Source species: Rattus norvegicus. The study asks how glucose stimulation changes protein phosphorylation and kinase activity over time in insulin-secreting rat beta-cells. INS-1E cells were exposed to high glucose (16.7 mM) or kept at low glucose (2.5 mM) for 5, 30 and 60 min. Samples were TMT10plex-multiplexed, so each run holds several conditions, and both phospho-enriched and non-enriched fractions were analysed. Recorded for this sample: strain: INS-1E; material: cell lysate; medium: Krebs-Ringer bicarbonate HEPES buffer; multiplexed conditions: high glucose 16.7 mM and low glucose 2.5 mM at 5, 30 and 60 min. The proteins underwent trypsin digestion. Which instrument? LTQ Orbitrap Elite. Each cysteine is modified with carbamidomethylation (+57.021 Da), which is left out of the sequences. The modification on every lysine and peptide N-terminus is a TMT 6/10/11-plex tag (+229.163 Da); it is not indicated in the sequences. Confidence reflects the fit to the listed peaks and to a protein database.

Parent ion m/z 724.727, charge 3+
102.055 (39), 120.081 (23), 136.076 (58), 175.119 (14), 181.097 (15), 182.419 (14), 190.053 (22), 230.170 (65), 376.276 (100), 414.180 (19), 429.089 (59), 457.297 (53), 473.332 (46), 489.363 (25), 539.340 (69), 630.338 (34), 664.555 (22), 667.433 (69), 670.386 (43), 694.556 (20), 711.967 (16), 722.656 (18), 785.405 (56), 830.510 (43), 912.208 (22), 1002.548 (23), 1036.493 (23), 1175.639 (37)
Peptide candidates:
1. NLPIYSEEIVDMYK | 0.99
Calculated monoisotopic mass: 2171.1590 Da | Source protein: Myosin-9 (Myh9, Q62812) | Protein positions: 126-139 | Precursor neutral mass: 2171.159 Da
Explained peaks:
376.276 → y1
667.433 → b4
539.340 → y2
230.170 → cleaved tag
136.076 → immonium Y
785.405 → y4
457.297 → b2
670.386 → y3
102.055 → immonium E